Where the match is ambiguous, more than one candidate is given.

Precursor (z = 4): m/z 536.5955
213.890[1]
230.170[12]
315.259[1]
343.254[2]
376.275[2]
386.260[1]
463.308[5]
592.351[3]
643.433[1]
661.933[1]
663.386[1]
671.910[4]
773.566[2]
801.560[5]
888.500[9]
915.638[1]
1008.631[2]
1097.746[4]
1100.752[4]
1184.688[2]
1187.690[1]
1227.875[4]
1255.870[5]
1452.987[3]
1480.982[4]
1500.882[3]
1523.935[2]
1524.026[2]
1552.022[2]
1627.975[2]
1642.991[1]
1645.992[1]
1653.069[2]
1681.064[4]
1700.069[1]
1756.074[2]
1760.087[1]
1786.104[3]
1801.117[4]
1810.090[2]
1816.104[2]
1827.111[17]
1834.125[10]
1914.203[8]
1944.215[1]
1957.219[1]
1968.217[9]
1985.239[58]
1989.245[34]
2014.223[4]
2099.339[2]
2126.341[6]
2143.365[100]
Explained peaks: [(376.275, "y1"), (463.308, "y2"), (592.351, "y3"), (663.386, "y4"), (888.500, "y6"), (671.910, "y8++"), (1700.069, "y9"), (1801.117, "y10"), (343.254, "b1"), (801.560, "b3"), (1255.870, "b5"), (1480.982, "b7"), (1552.022, "b8"), (1681.064, "b9"), (315.259, "a1"), (773.566, "a3"), (1227.875, "a5"), (1452.987, "a7"), (1524.026, "a8"), (1653.069, "a9"), (2143.365, "precursor"), (230.170, "whole tag")]
Possible identities:
* [+229.1629]-LTK[+229.1629]PK[+229.1629]PQAESK[+229.1629] (confidence 90%)
Mass error: -0.9 ppm; Bond coverage: 8 of 10; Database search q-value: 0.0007; Taxon: Homo sapiens

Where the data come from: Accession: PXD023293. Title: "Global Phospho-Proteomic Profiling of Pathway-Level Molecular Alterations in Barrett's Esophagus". Sample source (organism): Homo sapiens. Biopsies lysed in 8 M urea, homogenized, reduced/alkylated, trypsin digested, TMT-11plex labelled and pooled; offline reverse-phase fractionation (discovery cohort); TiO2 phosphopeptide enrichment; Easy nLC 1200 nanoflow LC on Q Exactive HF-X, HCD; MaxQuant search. Sample conditions: material: esophageal biopsy; multiplexed: Barrett's esophagus, paired adjacent normal and non-Barrett's control biopsies. Enzyme: trypsin. Spectra from Q Exactive HF-X. Fragment m/z values are singly charged equivalents where a charge could be assigned, and as recorded otherwise.